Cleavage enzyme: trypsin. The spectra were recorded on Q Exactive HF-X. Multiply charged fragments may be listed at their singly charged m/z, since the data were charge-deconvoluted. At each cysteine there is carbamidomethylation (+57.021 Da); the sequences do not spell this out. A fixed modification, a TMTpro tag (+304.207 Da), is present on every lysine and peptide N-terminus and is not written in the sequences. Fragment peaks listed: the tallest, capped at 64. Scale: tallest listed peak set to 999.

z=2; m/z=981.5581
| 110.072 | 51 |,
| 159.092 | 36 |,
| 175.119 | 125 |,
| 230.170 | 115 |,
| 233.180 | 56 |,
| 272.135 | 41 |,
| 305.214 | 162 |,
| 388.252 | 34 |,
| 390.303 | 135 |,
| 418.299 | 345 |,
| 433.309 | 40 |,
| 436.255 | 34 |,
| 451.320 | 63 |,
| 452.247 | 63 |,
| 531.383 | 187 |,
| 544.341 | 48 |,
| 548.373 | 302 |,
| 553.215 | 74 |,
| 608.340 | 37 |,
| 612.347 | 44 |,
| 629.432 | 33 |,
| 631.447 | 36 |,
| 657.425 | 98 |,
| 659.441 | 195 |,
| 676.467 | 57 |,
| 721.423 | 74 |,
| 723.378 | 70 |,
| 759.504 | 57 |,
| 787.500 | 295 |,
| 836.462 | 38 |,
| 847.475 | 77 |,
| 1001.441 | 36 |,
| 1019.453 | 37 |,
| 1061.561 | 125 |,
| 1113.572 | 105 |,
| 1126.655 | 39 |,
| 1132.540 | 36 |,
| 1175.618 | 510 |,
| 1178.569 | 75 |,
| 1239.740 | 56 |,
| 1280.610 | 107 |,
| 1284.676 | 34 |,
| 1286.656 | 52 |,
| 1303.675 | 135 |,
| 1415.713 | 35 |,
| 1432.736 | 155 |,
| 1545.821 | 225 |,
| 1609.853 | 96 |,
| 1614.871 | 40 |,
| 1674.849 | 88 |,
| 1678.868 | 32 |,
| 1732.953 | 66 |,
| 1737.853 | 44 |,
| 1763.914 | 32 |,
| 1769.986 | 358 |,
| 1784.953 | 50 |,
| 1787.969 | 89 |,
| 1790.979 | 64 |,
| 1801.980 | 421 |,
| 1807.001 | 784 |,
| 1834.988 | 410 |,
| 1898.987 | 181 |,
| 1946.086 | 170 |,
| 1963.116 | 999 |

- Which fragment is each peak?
  175.119 = y1 +R; 723.378 = y6; 836.462 = y7 +L; 1175.618 = y10 +PQN; 1303.675 = y11 +Q; 418.299 = b1 +L; 531.383 = b2 +L; 659.441 = b3 +Q; 787.500 = b4 +Q; 1126.655 = b7 +PQN; 1239.740 = b8 +L; 272.135 = y2-NH3; 1286.656 = y11-NH3; 1769.986 = b13-H2O; 390.303 = a1; 631.447 = a3; 759.504 = a4; 305.214 = tag ion

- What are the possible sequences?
  LLQQPQNLSTFVNR - near certain

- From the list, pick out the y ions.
  y1, y6, y7, y10 and y11.

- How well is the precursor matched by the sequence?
  m/z (calc) = 981.5582; error = -0.1 ppm.

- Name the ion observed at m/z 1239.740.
  At m/z 1239.740 the ion is b8, which denotes the first 8 residues (LLQQPQNL), charge 1+.

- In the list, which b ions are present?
  b1, b2, b3, b4, b7 and b8.